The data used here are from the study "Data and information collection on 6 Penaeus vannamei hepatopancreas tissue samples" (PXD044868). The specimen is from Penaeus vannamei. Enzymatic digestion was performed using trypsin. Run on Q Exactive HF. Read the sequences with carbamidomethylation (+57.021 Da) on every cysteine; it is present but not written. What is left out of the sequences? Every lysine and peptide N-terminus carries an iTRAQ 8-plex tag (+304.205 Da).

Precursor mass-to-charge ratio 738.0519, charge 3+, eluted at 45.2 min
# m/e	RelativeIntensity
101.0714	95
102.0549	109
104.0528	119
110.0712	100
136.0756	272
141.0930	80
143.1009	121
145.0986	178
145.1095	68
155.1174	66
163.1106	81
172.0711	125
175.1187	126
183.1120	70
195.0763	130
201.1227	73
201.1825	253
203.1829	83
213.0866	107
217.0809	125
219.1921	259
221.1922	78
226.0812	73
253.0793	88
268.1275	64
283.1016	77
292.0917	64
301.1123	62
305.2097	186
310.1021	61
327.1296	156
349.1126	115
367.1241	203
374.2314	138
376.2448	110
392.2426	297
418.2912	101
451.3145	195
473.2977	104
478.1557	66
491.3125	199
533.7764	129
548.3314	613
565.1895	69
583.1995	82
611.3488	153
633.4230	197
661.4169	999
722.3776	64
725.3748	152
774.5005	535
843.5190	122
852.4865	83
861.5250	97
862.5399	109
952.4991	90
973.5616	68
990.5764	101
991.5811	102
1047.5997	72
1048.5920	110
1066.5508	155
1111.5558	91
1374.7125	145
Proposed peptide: ASFDLNNMYLQCK [strong]
PTMs: only the fixed ones; Molecular formula: C83[13C]14H154N24[15N]2O28S2; Precursor mass error: +2.8 ppm; Explained intensity: 18%; Taxon: Penaeus vannamei; Residues the ladder does not order: S2-D4, L5-N6, M8-Y9, L10-Q11
Fragment ions:
- y1, 451.3145
- y2, 611.3488
- y4, 852.4865
- b1, 376.2448
- b4, 725.3748
- b6, 952.4991
- b7, 1066.5508
- y3-NH3, 722.3776
- immonium Q, 101.0714
- immonium M, 104.0528
- immonium Y, 136.0756
- whole tag, 305.2097